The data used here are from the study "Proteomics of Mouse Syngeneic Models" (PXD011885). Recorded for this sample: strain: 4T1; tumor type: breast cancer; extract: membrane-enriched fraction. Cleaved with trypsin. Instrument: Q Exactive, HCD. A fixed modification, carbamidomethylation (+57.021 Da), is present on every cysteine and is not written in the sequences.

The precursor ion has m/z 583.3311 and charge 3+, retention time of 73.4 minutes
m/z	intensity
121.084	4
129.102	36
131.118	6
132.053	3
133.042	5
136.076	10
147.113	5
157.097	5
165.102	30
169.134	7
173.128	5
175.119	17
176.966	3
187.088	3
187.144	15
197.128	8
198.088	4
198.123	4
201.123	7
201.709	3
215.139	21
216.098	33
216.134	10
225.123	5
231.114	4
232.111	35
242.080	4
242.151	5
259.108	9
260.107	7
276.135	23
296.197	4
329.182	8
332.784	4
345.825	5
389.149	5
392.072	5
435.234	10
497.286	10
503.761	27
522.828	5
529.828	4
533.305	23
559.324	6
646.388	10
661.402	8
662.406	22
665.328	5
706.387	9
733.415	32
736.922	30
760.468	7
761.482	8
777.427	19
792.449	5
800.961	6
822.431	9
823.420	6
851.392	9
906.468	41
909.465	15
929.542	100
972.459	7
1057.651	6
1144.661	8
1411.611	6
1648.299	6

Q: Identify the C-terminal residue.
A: Arginine [R].

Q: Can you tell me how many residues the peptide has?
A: Peptide length = 16 residues.

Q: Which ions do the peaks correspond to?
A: 175.119 -> y1+ +R | 533.305 -> y5+ | 646.388 -> y6+ +L | 733.415 -> y7+ +S | 929.542 -> y9+ +PV | 1057.651 -> y10+ +K | 1144.661 -> y11+ +S | 736.922 -> y14++ +SQI | 800.961 -> y15++ +Q | 276.135 -> b2+ +FQ | 792.449 -> y15-NH3++ | 259.108 -> b2-NH3+ | 329.182 -> internal-SQI

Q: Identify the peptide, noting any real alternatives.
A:
1. FQSQISKPVSLSASLR, secure
Likely co-fragmented peptide: CVEAFVEVGR (2+), giving 260.107 -> b2+ | 389.149 -> b3+ | 559.324 -> y5+ | 706.387 -> y6+ | 777.427 -> y7+ | 906.468 -> y8+